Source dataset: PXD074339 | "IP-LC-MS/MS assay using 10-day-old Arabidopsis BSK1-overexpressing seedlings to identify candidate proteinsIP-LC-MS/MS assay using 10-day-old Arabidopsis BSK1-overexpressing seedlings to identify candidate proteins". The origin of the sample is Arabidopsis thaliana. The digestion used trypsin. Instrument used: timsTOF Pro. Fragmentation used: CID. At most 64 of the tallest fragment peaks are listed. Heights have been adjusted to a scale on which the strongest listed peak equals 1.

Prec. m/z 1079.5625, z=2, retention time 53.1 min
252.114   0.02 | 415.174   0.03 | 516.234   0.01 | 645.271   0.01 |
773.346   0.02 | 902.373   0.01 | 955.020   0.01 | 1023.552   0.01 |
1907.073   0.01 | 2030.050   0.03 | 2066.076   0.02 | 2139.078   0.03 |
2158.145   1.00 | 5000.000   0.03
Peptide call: GH[Carbamidomethyl]YTEGAELIDSVLDVVRK (doubtful); [Carbamidomethyl]-GHYTEGAELIDSVLDVVRK (doubtful)
These differ only in where the modification sits.
Measured neutral mass: 2157.110 Da
Peak labels (first sequence):
b2	252.114
b3	415.174
b5	645.271
b8	902.373